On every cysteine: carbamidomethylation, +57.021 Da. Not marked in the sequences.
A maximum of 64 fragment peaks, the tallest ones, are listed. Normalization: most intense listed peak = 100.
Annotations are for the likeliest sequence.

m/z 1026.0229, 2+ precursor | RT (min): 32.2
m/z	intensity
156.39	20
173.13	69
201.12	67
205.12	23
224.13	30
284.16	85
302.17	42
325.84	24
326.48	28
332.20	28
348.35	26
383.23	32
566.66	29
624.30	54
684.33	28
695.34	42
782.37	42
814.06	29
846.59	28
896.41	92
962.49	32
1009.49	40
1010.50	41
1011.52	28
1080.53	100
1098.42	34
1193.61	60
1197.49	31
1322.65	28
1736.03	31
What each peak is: 624.30 y5+, 695.34 y6+ +A, 782.37 y7+ +S, 896.41 y8+ +N, 1009.49 y9+ +I, 1080.53 y10+ +A, 1193.61 y11+ +I, 201.12 b2+ +TV, 302.17 b3+ +T, 284.16 b3-H2O+, 383.23 b4-H2O+, 173.13 a2+, 1010.50 y9+ iso1
Shortlist:
  TVTVNNTQIAINSAADYQK (0.99)
Elemental formula: C87H143N25O32; Calculated monoisotopic mass: 2050.0331 Da; Matched intensity: 62%; Cleavages seen: 9 of 18; Organism: Flavobacterium johnsoniae; Residues the ladder does not order: T1-V2, V4-Q8, A15-K19

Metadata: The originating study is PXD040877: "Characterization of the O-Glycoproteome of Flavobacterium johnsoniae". Sampled organism(s): Flavobacterium johnsoniae UW101. Experimental condition: strain: UW101; extract: SDS-PAGE gel bands, trypsin digest. Peptides were produced with trypsin as the protease. The data come from Orbitrap Fusion Lumos.